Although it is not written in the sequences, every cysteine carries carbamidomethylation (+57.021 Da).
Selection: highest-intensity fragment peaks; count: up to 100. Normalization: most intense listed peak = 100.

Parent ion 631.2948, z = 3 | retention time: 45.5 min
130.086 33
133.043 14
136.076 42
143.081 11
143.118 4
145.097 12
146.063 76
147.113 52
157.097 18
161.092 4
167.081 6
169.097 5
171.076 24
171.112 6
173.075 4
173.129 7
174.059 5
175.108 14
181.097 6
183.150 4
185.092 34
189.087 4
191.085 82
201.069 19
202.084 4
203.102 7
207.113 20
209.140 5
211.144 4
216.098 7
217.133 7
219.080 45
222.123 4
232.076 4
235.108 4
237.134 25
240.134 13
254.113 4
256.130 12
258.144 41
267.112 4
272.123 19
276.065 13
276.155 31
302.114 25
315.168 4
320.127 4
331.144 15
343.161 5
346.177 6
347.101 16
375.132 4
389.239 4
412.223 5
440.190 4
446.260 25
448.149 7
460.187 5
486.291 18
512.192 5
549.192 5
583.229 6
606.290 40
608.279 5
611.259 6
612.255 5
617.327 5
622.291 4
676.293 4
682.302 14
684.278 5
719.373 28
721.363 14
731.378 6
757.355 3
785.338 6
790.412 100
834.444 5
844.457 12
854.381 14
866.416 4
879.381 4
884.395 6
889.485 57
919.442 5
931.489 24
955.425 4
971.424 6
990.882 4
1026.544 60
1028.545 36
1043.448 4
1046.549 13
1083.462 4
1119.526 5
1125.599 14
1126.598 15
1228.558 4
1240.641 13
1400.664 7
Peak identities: {"147.113": "y1", "276.155": "y2", "389.239": "y3", "446.260": "y4", "606.290": "y5", "719.373": "y6", "790.412": "y7", "889.485": "y8", "1026.544": "y9", "1125.599": "y10", "1240.641": "y11", "1400.664": "y12", "219.080": "b2", "320.127": "b3", "130.086": "y1-NH3", "258.144": "y2-H2O", "201.069": "b2-H2O", "302.114": "b3-H2O", "191.085": "a2", "143.118": "int(VA-CO)", "161.092": "int(ST-CO)", "171.076": "int(ST-H2O)", "171.112": "int(VA)", "175.108": "int(TT-CO)", "185.092": "int(TT-H2O)", "189.087": "int(ST)", "203.102": "int(TT)", "209.140": "int(VH-CO)", "232.076": "int(AC)", "237.134": "int(VH)", "276.065": "int(CD)", "331.144": "int(ICG)", "347.101": "int(ACD)", "375.132": "int(CDV)", "448.149": "int(TACD)", "460.187": "int(CGIE)", "512.192": "int(CDVH)", "133.043": "Imm-C(cam)", "1126.598": "y10+i"}
Peptide call: MSTTACDVHVAICGIEK (very high, 99%)
Modified residues: only the fixed ones
Elemental formula: C77H130N22O27S3
Precursor mass error: -0.6 ppm
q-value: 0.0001
Precursor neutral mass: 1890.863 Da
Residues the ladder does not order: M1-S2, T4-A5

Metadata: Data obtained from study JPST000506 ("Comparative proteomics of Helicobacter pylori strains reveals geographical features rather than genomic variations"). Experimental condition: organism: Helicobacter pylori. Protein cleavage by trypsin.